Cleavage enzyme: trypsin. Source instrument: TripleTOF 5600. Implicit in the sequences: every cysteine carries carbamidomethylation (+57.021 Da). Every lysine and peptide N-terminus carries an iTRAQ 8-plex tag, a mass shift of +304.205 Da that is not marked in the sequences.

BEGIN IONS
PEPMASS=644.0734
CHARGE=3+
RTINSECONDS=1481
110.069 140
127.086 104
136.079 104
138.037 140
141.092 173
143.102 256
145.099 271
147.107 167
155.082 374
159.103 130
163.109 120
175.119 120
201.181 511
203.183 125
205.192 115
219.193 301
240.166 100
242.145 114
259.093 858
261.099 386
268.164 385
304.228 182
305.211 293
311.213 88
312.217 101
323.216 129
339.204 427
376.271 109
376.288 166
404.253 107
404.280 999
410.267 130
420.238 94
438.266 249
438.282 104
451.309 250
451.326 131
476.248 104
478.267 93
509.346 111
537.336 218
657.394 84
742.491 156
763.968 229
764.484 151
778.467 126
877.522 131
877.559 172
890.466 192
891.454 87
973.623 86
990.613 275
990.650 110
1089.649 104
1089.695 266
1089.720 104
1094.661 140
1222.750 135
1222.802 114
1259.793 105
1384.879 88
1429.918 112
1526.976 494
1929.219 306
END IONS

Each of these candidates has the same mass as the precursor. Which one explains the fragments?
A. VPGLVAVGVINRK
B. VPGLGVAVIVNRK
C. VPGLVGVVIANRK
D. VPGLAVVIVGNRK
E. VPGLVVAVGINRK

Select D (VPGLAVVIVGNRK). b and y ions matched: 7 for A, 5 for B, 5 for C, 9 for D and 6 for E.

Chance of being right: 0.99
Fragment matches:
ion	m/z
int(PGLA)	339.204
a1	376.288
b1	404.280
y1	451.326
b5	742.491
y5	877.559
y6-NH3	973.623
y6	990.650
y7	1089.695
y9	1259.793
y11	1429.918
y12	1526.976